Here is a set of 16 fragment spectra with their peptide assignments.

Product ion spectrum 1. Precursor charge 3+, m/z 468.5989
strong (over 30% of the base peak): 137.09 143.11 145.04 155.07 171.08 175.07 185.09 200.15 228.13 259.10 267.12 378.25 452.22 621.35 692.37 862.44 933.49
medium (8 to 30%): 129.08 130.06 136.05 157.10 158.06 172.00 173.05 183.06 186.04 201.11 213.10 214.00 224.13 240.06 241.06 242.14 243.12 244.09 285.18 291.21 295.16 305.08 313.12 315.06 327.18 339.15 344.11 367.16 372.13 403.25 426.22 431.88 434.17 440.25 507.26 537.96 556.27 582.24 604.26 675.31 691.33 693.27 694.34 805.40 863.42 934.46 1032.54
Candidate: SGNIVAGIANESK[Label:13C(6)15N(2)]K[Label:13C(6)15N(2)], 99%
Precursor mass error: -0.2 ppm; Share of listed intensity explained: 43%; Backbone bonds with an ion: 12 of 13
Annotation: [(137.09, "y1-H2O"), (145.04, "b2"), (155.07, "y1"), (259.10, "b3"), (291.21, "y2"), (372.13, "b4"), (378.25, "y3"), (403.25, "y7++"), (431.88, "y8++"), (507.26, "y4"), (604.26, "y5-NH3"), (621.35, "y5"), (675.31, "y6-NH3"), (692.37, "y6"), (693.27, "y6 isotope"), (805.40, "y7"), (862.44, "y8"), (863.42, "y8 isotope"), (933.49, "y9"), (934.46, "y9 isotope"), (1032.54, "y10")]

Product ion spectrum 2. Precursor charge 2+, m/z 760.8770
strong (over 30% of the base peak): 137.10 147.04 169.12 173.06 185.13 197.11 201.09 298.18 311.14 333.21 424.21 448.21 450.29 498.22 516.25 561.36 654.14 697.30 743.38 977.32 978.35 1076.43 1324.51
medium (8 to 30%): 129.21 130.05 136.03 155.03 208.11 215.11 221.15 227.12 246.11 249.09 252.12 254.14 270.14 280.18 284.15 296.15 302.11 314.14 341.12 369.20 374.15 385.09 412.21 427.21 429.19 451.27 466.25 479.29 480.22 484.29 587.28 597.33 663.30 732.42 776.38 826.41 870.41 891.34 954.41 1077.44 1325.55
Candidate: PVTFVSNSNYAADK[Label:13C(6)15N(2)], 99%
Precursor mass error: -0.2 ppm; Share of listed intensity explained: 37%; Backbone bonds with an ion: 8 of 13
Annotation: [(136.03, "imm. Y"), (137.10, "y1-H2O"), (155.03, "y1"), (169.12, "a2"), (197.11, "b2"), (252.12, "y2-H2O"), (270.14, "y2 or a3"), (280.18, "b3-H2O"), (298.18, "b3"), (341.12, "y3"), (412.21, "y4"), (427.21, "b4-H2O"), (516.25, "a5"), (776.38, "y7"), (977.32, "y9"), (978.35, "y9 isotope"), (1076.43, "y10"), (1077.44, "y10 isotope"), (1324.51, "y12"), (1325.55, "y12 isotope")]

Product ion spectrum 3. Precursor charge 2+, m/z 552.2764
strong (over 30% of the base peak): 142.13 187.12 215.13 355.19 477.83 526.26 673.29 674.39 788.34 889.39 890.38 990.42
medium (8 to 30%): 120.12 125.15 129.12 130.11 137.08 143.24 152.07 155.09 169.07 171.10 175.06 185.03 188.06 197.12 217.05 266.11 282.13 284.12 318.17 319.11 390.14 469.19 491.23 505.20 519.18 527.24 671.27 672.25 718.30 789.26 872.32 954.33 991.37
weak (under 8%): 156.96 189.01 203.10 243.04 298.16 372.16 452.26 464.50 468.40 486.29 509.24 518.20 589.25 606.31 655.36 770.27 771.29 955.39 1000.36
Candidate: LTTDFGNAEK[Label:13C(6)15N(2)], 99%
Precursor mass error: -0.3 ppm; Share of listed intensity explained: 65%; Backbone bonds with an ion: 9 of 9
Annotation: [(120.12, "imm. F"), (137.08, "y1-H2O"), (155.09, "y1"), (187.12, "a2"), (197.12, "b2-H2O"), (215.13, "b2"), (266.11, "y2-H2O"), (284.12, "y2"), (298.16, "b3-H2O"), (355.19, "y3"), (452.26, "y4-NH3"), (469.19, "y4"), (509.24, "y5-NH3"), (526.26, "y5"), (527.24, "y5 isotope"), (655.36, "y6-H2O"), (673.29, "y6"), (674.39, "y6 isotope"), (770.27, "y7-H2O"), (771.29, "y7-NH3"), (788.34, "y7"), (789.26, "y7 isotope"), (872.32, "y8-NH3"), (889.39, "y8"), (890.38, "y8 isotope"), (990.42, "y9"), (991.37, "y9 isotope")]

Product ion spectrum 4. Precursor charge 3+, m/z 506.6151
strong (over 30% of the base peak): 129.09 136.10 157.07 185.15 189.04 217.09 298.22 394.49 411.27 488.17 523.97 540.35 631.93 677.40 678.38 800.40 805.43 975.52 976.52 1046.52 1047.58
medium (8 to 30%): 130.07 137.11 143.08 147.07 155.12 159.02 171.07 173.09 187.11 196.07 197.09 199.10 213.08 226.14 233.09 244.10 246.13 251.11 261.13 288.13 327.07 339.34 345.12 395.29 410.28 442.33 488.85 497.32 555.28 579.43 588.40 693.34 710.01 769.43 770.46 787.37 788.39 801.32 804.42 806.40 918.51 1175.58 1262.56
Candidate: VGVSEAGLQHEILR[Label:13C(6)15N(4)], 99%
Precursor mass error: -0.2 ppm; Share of listed intensity explained: 60%; Backbone bonds with an ion: 13 of 13
Annotation: [(129.09, "a2"), (157.07, "b2"), (185.15, "y1"), (298.22, "y2"), (339.34, "y5++"), (411.27, "y3"), (488.17, "y8++"), (523.97, "y9++"), (540.35, "y4"), (579.43, "y10-H2O++"), (588.40, "y10++"), (631.93, "y11++"), (677.40, "y5"), (678.38, "y5 isotope"), (710.01, "y13++"), (787.37, "y6-H2O"), (788.39, "y6-NH3"), (805.43, "y6"), (806.40, "y6 isotope"), (918.51, "y7"), (975.52, "y8"), (976.52, "y8 isotope"), (1046.52, "y9"), (1047.58, "y9 isotope"), (1175.58, "y10"), (1262.56, "y11")]

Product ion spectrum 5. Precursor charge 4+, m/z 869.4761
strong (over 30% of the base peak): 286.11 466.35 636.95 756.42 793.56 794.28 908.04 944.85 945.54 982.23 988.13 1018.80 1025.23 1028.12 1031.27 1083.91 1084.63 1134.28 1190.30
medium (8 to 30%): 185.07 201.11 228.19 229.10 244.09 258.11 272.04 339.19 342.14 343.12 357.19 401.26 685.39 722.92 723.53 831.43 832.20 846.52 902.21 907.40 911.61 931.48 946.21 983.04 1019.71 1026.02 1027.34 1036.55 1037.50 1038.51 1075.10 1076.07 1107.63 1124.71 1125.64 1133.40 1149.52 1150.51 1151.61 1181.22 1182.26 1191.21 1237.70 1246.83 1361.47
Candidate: IDGVEQLNNILVIGMTNR[Label:13C(6)15N(4)]PDLIDEALLR[Label:13C(6)15N(4)]PGR[Label:13C(6)15N(4)], 99%
Precursor mass error: -1.5 ppm; Share of listed intensity explained: 37%; Backbone bonds with an ion: 14 of 30
Annotation: [(185.07, "y1"), (201.11, "a2"), (229.10, "b2"), (258.11, "a3"), (286.11, "b3"), (339.19, "y3"), (466.35, "y8++"), (636.95, "y11++"), (756.42, "y20+++"), (931.48, "y8"), (945.54, "y25+++"), (988.13, "y26+++"), (1027.34, "y18++"), (1031.27, "y27+++"), (1075.10, "y19-H2O++"), (1083.91, "y19++"), (1124.71, "y20-H2O++"), (1181.22, "y21-H2O++"), (1190.30, "y21++"), (1237.70, "y22-H2O++"), (1246.83, "y22++")]

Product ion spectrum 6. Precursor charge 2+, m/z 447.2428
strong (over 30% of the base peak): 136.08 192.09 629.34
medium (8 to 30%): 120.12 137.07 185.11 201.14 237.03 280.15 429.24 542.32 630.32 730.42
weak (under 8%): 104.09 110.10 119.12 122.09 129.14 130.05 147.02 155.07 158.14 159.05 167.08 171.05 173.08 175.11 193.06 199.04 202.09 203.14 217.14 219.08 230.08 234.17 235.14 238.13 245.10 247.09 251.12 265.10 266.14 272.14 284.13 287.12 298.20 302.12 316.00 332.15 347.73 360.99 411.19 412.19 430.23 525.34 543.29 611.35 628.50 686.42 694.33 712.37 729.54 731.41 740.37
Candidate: YTSLMLR[Label:13C(6)15N(4)], 99%
Precursor mass error: -0.6 ppm; Share of listed intensity explained: 42%; Backbone bonds with an ion: 6 of 6
Annotation: [(104.09, "imm. M"), (167.08, "y1-H2O"), (185.11, "y1"), (237.03, "a2"), (247.09, "b2-H2O"), (265.10, "b2"), (280.15, "y2-H2O"), (298.20, "y2"), (411.19, "y3-H2O"), (429.24, "y3"), (430.23, "y3 isotope"), (542.32, "y4"), (543.29, "y4 isotope"), (611.35, "y5-H2O"), (629.34, "y5"), (630.32, "y5 isotope"), (712.37, "y6-H2O"), (730.42, "y6"), (731.41, "y6 isotope")]

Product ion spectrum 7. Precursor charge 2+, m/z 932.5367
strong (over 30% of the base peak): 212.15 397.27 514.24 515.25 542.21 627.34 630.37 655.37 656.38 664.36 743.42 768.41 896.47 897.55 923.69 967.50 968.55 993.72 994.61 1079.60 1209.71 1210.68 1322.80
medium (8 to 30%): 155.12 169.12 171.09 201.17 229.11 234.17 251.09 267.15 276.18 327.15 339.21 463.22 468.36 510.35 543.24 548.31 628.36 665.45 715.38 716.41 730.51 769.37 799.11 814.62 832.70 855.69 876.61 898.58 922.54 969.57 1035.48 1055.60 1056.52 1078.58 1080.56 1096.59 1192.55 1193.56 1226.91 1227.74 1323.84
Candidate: FQEHIIQAPK[Label:13C(6)15N(2)]PVEAIK[Label:13C(6)15N(2)], 99%
Precursor mass error: -0.0 ppm; Share of listed intensity explained: 60%; Backbone bonds with an ion: 12 of 15
Annotation: [(155.12, "y1"), (251.09, "y2-NH3"), (276.18, "b2"), (339.21, "y3"), (468.36, "y4"), (514.24, "a4"), (542.21, "b4"), (543.24, "b4 isotope"), (627.34, "a5"), (655.37, "b5"), (656.38, "b5 isotope"), (664.36, "y6"), (665.45, "y6 isotope"), (730.51, "y13++"), (768.41, "b6"), (769.37, "b6 isotope"), (799.11, "b14++"), (855.69, "b15++"), (896.47, "b7"), (897.55, "y8"), (898.58, "y8 isotope"), (923.69, "p-H2O++"), (967.50, "b8"), (968.55, "y9"), (969.57, "y9 isotope"), (1096.59, "y10"), (1209.71, "y11"), (1210.68, "y11 isotope"), (1322.80, "y12"), (1323.84, "y12 isotope")]

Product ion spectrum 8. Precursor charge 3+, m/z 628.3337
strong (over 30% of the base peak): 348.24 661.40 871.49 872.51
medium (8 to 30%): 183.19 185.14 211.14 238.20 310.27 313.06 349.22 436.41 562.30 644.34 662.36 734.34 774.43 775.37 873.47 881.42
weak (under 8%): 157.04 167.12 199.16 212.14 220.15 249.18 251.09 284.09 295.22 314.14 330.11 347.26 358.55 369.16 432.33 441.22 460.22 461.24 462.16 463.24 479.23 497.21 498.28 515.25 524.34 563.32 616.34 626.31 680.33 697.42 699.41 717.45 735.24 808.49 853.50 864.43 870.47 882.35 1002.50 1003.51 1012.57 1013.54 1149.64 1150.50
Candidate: TK[Label:13C(6)15N(2)]PSPSQFMPLVVDYR[Label:13C(6)15N(4)], 99%
Precursor mass error: +0.8 ppm; Share of listed intensity explained: 69%; Backbone bonds with an ion: 10 of 15
Annotation: [(167.12, "y1-H2O"), (185.14, "y1"), (220.15, "b2-H2O"), (238.20, "b2"), (348.24, "y2"), (436.41, "y7++"), (441.22, "b8++"), (463.24, "y3"), (562.30, "y4"), (563.32, "y4 isotope"), (644.34, "y5-NH3"), (661.40, "y5"), (662.36, "y5 isotope"), (717.45, "b7-NH3"), (734.34, "b7"), (735.24, "b7 isotope"), (774.43, "y6"), (775.37, "y6 isotope"), (864.43, "b8-NH3"), (871.49, "y7"), (872.51, "y7 isotope"), (881.42, "b8"), (882.35, "b8 isotope"), (1002.50, "y8"), (1003.51, "y8 isotope"), (1012.57, "b9"), (1013.54, "b9 isotope"), (1149.64, "y9"), (1150.50, "y9 isotope")]

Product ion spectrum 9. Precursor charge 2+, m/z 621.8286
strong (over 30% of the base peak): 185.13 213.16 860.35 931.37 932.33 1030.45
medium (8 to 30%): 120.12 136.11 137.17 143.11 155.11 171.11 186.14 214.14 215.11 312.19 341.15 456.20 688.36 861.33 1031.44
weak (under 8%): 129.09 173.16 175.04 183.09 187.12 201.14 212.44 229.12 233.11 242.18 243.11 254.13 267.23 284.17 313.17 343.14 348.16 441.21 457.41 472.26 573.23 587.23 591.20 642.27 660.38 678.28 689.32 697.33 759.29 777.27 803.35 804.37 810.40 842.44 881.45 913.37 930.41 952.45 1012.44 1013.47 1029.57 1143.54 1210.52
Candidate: VLVAGDTMDSVK[Label:13C(6)15N(2)], 99%
Precursor mass error: +0.8 ppm; Share of listed intensity explained: 70%; Backbone bonds with an ion: 11 of 11
Annotation: [(137.17, "y1-H2O"), (155.11, "y1"), (185.13, "a2"), (213.16, "b2"), (254.13, "y2"), (284.17, "a3"), (312.19, "b3"), (341.15, "y3"), (456.20, "y4"), (587.23, "y5"), (688.36, "y6"), (689.32, "y6 isotope"), (803.35, "y7"), (842.44, "y8-H2O"), (860.35, "y8"), (861.33, "y8 isotope"), (913.37, "y9-H2O"), (931.37, "y9"), (932.33, "y9 isotope"), (1012.44, "y10-H2O"), (1030.45, "y10"), (1031.44, "y10 isotope"), (1143.54, "y11")]

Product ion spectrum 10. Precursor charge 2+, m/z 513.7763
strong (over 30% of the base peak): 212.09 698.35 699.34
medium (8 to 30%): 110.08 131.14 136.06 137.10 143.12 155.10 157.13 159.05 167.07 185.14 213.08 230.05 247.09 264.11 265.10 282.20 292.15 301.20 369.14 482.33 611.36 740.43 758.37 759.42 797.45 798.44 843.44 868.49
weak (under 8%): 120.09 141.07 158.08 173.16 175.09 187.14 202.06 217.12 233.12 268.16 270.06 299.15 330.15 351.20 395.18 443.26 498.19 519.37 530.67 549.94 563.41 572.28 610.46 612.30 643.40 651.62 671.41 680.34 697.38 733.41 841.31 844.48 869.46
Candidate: ASAVSELSPR[Label:13C(6)15N(4)], 99%
Precursor mass error: -0.0 ppm; Share of listed intensity explained: 57%; Backbone bonds with an ion: 8 of 9
Annotation: [(131.14, "a2"), (141.07, "b2-H2O"), (159.05, "b2"), (167.07, "y1-H2O"), (185.14, "y1"), (202.06, "a3"), (212.09, "b3-H2O"), (230.05, "b3"), (264.11, "y2-H2O"), (282.20, "y2"), (301.20, "a4"), (351.20, "y3-H2O"), (369.14, "y3"), (482.33, "y4"), (611.36, "y5"), (612.30, "y5 isotope"), (680.34, "y6-H2O"), (698.35, "y6"), (699.34, "y6 isotope"), (797.45, "y7"), (798.44, "y7 isotope"), (868.49, "y8"), (869.46, "y8 isotope")]

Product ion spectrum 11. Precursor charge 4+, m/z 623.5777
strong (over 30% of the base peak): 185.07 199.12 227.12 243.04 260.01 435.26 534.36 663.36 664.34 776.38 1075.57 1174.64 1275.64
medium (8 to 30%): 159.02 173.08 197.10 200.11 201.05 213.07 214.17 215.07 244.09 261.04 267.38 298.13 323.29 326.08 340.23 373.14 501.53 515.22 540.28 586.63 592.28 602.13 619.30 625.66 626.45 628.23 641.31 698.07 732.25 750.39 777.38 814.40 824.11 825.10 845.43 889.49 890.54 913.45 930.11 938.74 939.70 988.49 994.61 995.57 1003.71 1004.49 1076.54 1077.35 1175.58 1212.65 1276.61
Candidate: MQLLETEFSHTVGELIEVHLR[Label:13C(6)15N(4)], 99%
Precursor mass error: +0.0 ppm; Share of listed intensity explained: 57%; Backbone bonds with an ion: 15 of 20
Annotation: [(185.07, "y1"), (243.04, "b2-NH3"), (260.01, "b2"), (298.13, "y2"), (373.14, "b3"), (435.26, "y3"), (534.36, "y4"), (619.30, "p-H2O++++"), (663.36, "y5"), (664.34, "y5 isotope"), (732.25, "b19+++"), (750.39, "y13++"), (776.38, "y6"), (777.38, "y6 isotope"), (824.11, "y14++"), (845.43, "b7"), (889.49, "y7"), (890.54, "y7 isotope"), (930.11, "y16-H2O++"), (994.61, "y17-H2O++"), (1003.71, "y17++"), (1075.57, "y9"), (1076.54, "y9 isotope"), (1174.64, "y10"), (1175.58, "y10 isotope"), (1275.64, "y11"), (1276.61, "y11 isotope")]

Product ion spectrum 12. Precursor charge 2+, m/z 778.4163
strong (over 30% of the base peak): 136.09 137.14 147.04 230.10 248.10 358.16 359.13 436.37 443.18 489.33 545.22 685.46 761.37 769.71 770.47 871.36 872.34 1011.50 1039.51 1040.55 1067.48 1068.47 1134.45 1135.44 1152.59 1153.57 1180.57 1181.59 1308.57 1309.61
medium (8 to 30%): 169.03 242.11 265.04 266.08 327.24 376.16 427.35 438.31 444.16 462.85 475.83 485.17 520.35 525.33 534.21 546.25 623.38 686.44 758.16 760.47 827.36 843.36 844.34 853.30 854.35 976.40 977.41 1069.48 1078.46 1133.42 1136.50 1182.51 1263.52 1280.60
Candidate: IC[Carbamidomethyl]RDPQTPVLQTK, 99%
Precursor mass error: -0.5 ppm; Share of listed intensity explained: 46%; Backbone bonds with an ion: 6 of 12
Annotation: [(147.04, "y1"), (248.10, "y2"), (376.16, "y3"), (436.37, "b7++"), (489.33, "y4"), (534.21, "b9++"), (545.22, "b4"), (546.25, "b4 isotope"), (685.46, "y6"), (686.44, "y6 isotope"), (769.71, "p-H2O++"), (843.36, "a7"), (853.30, "b7-H2O"), (871.36, "b7"), (872.34, "b7 isotope"), (1011.50, "y9"), (1067.48, "b9"), (1068.47, "b9 isotope"), (1180.57, "b10"), (1181.59, "b10 isotope"), (1280.60, "a11"), (1308.57, "b11"), (1309.61, "b11 isotope")]

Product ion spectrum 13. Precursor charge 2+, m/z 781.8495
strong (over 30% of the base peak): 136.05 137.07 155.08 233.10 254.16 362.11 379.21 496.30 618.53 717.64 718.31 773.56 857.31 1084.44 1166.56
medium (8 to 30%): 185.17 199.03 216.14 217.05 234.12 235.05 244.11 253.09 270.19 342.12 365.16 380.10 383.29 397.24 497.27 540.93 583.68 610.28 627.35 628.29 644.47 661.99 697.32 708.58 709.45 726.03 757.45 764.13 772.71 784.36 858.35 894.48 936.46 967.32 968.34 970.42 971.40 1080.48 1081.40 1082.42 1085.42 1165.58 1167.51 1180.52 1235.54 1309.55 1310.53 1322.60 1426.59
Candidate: ESYVNLC[Carbamidomethyl]SNPEDK[Label:13C(6)15N(2)], 99%
Precursor mass error: +2.2 ppm; Share of listed intensity explained: 39%; Backbone bonds with an ion: 11 of 12
Annotation: [(136.05, "imm. Y"), (155.08, "y1"), (199.03, "b2-H2O"), (217.05, "b2"), (253.09, "y2-NH3"), (270.19, "y2"), (362.11, "b3-H2O"), (380.10, "b3"), (496.30, "y4"), (497.27, "y4 isotope"), (610.28, "y5"), (697.32, "y6"), (717.64, "y12++"), (772.71, "p-H2O++"), (857.31, "y7"), (858.35, "y7 isotope"), (970.42, "y8"), (971.40, "y8 isotope"), (1084.44, "y9"), (1085.42, "y9 isotope")]

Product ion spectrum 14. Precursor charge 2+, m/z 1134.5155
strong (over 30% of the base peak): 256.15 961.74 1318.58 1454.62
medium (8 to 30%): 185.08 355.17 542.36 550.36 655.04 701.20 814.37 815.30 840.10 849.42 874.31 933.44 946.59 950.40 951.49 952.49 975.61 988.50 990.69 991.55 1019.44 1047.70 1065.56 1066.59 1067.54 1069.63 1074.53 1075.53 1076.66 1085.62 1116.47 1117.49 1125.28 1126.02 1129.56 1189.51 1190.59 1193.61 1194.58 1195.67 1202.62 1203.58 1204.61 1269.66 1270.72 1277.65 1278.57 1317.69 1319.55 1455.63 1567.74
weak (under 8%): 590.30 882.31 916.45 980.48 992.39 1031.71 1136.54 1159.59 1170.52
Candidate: SSGDPEQIK[Label:13C(6)15N(2)]EDSLSEESADAR[Label:13C(6)15N(4)], 99%
Precursor mass error: +0.4 ppm; Share of listed intensity explained: 47%; Backbone bonds with an ion: 11 of 20
Annotation: [(185.08, "y1"), (256.15, "y2"), (701.20, "b7"), (814.37, "b8"), (874.31, "y8"), (933.44, "b9-NH3"), (950.40, "b9"), (951.49, "b9 isotope"), (961.74, "y17++"), (1019.44, "y18++"), (1047.70, "y19++"), (1074.53, "y10"), (1075.53, "y10 isotope"), (1189.51, "y11"), (1190.59, "y11 isotope"), (1194.58, "b11"), (1195.67, "b11 isotope"), (1318.58, "y12"), (1319.55, "y12 isotope"), (1454.62, "y13"), (1455.63, "y13 isotope"), (1567.74, "y14")]

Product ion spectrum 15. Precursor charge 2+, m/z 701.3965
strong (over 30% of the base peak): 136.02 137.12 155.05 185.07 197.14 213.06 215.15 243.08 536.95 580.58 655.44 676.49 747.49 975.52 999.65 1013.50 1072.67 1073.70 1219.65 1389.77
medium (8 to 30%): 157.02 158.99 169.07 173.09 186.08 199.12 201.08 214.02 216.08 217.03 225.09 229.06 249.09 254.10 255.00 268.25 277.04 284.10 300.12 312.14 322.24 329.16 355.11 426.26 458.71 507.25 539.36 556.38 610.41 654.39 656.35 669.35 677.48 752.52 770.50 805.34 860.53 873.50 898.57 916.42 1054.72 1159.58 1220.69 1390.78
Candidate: ELSPDIAHLASLK[Label:13C(6)15N(2)], 99%
Precursor mass error: +2.1 ppm; Share of listed intensity explained: 42%; Backbone bonds with an ion: 11 of 12
Annotation: [(155.05, "y1"), (215.15, "a2"), (225.09, "b2-H2O"), (243.08, "b2"), (268.25, "y2"), (312.14, "b3-H2O"), (355.11, "y3"), (426.26, "y4"), (536.95, "y10++"), (539.36, "y5"), (580.58, "y11++"), (655.44, "b6"), (676.49, "y6"), (677.48, "y6 isotope"), (747.49, "y7"), (860.53, "y8"), (975.52, "y9"), (1054.72, "y10-H2O"), (1072.67, "y10"), (1073.70, "y10 isotope"), (1159.58, "y11")]

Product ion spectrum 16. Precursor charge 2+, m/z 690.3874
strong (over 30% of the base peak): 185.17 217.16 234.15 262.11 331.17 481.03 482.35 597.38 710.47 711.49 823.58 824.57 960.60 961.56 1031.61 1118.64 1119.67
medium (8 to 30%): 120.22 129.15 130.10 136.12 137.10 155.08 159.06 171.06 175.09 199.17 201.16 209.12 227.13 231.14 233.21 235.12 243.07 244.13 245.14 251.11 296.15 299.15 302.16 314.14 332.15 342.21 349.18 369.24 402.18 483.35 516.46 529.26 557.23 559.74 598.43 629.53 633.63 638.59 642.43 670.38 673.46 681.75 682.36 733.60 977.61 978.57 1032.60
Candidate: NFSAHLLDLLAR[Label:13C(6)15N(4)], 99%
Precursor mass error: +0.4 ppm; Share of listed intensity explained: 68%; Backbone bonds with an ion: 10 of 11
Annotation: [(120.22, "imm. F"), (185.17, "y1"), (234.15, "a2"), (244.13, "b2-H2O"), (245.14, "b2-NH3"), (262.11, "b2"), (331.17, "b3-H2O"), (349.18, "b3"), (369.24, "y3"), (402.18, "b4-H2O"), (481.03, "y8++"), (482.35, "y4"), (483.35, "y4 isotope"), (516.46, "y9++"), (529.26, "a5"), (557.23, "b5"), (597.38, "y5"), (598.43, "y5 isotope"), (633.63, "y11++"), (670.38, "b6"), (710.47, "y6"), (711.49, "y6 isotope"), (823.58, "y7"), (824.57, "y7 isotope"), (960.60, "y8"), (961.56, "y8 isotope"), (1031.61, "y9"), (1032.60, "y9 isotope"), (1118.64, "y10"), (1119.67, "y10 isotope")]

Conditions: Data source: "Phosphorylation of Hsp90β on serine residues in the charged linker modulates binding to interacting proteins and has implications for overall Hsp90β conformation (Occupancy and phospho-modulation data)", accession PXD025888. Species: Homo sapiens. Instrument of acquisition: Orbitrap Fusion. The fragment scans are low resolution (about ±0.5 m/z).